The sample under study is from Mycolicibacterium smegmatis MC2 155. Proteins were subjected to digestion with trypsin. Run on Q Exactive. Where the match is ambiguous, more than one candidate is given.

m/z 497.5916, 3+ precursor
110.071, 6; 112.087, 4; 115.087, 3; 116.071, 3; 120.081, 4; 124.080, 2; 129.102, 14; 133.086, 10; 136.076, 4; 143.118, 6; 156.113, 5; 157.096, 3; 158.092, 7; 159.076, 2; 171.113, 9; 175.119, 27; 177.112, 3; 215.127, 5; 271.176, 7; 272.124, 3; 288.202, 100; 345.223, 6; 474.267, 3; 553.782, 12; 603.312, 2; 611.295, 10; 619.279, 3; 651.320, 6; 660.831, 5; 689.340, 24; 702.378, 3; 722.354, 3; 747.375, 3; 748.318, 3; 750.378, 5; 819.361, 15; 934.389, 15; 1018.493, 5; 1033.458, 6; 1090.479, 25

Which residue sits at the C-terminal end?
It is arginine (R).

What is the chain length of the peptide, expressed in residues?
Number of residues: 13.

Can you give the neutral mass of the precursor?
1489.753 Da, calculated as (m/z − 1.00728) × 3.

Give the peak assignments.
175.119 = y1 | 288.202 = y2 | 474.267 = y4 | 603.312 = y5 | 750.378 = y6 | 553.782 = y9^2 | 611.295 = y10^2 | 660.831 = y11^2 | 689.340 = y12^2 | 171.113 = b2 | 158.092 = y1-NH3 | 271.176 = y2-NH3 | 1018.493 = y8-NH3 | 143.118 = a2 | 129.102 = int GV-CO | 157.096 = int GV | 272.124 = int GVD | 112.087 = Imm-R-NH3 | 120.081 = Imm-F

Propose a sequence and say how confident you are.
LGVDAERFEADLR
Probability: 0.99

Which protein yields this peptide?
ATP-dependent protease ATP-binding subunit ClpC2 (MSMEI_2723, I7G7G0), residues 220 to 232.